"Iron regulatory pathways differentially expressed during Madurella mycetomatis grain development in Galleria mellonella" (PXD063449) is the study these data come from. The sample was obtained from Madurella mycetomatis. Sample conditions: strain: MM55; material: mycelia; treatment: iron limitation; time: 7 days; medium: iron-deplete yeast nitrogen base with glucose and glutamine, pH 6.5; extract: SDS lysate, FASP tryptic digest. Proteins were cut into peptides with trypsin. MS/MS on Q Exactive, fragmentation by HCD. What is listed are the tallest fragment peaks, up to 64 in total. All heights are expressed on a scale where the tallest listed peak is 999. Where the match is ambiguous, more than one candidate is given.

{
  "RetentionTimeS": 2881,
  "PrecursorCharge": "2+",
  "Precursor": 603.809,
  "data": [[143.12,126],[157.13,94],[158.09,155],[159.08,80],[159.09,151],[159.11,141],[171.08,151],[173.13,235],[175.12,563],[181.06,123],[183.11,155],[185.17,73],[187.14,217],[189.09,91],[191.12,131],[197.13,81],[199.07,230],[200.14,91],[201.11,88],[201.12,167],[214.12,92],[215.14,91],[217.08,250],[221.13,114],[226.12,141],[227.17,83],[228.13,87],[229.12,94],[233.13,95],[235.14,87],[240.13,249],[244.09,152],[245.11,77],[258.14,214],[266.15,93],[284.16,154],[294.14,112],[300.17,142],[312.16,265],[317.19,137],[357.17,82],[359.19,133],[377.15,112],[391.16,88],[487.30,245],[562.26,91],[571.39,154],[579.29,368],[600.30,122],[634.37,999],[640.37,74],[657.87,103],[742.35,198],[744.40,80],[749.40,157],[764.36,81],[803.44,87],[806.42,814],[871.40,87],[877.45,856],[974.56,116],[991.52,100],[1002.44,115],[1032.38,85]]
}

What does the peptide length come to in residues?
It contains 12 residues.

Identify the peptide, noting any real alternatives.
ESIAGDFGIAAR
Reliability: 99%
Other possibilities: none found

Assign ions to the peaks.
y1+ +R = 175.12, y3+ +AA = 317.19, y5+ +GI = 487.30, y6+ +F = 634.37, y7+ +D = 749.40, y8+ +G = 806.42, y9+ +A = 877.45, b2+ +ES = 217.08, y1-NH3+ = 158.09, y3-NH3+ = 300.17, b2-H2O+ = 199.07, b3-H2O+ = 312.16, a2+ = 189.09, int. SI-CO = 173.13, int. SI-H2O = 183.11, int. SI = 201.12, int. AGD = 244.09, int. IAGD = 357.17, int. GDFG = 377.15, int. AGDF = 391.16

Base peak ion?
That peak, m/z 634.37, is y6+: the last 6 residues (FGIAAR), charge 1+.

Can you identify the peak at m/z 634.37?
Ion: y6+. m/z: 634.37. Corresponds to the last 6 residues (FGIAAR), charge 1+.

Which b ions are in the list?
b2.

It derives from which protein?
Vacuolar import and degradation protein 27 (MMYC01_207714, A0A175VVL8), residues 778 to 789.